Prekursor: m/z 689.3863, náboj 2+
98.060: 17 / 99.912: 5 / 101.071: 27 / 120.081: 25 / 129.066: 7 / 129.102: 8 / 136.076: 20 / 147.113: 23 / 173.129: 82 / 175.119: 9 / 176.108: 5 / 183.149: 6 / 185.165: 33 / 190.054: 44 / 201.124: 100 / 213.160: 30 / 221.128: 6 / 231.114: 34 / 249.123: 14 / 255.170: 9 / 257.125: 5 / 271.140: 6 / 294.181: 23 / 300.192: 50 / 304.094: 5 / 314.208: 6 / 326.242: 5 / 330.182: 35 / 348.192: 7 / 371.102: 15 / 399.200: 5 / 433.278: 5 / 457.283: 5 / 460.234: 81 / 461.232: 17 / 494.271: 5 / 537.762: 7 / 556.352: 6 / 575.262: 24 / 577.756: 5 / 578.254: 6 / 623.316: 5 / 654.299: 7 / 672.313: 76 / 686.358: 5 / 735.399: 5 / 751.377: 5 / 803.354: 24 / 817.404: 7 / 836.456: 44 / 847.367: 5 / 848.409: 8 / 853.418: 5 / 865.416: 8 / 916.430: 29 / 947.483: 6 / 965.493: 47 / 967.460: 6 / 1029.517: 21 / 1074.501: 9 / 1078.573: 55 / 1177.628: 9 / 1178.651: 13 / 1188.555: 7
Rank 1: SLVLETNLDVFK, probability 99%
Mods: none; Calculated monoisotopic mass: 1376.7551 Da; Matched intensity: 38%; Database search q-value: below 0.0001; From protein: Dehydrogenase/reductase SDR family member 7 (Dhrs7, Q9CXR1); Location: 145-156; Precursor neutral mass: 1376.758 Da; Order not shown by the fragments: S1-L2, N7-V10
Labelled peaks: {"120.081": "imm. F", "129.102": "y1-H2O", "147.113": "y1", "173.129": "a2", "201.124": "b2", "294.181": "y2", "300.192": "b3", "326.242": "internal LVL", "735.399": "y6", "836.456": "y7", "947.483": "y8-H2O", "965.493": "y8", "1078.573": "y9"}

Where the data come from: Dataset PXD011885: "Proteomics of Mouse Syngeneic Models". The sample was sourced from Mus musculus. Conditions of this sample: strain: CT26; tumor type: colorectal cancer; extract: membrane-enriched fraction. Digest: trypsin. Measured on Q Exactive (HCD).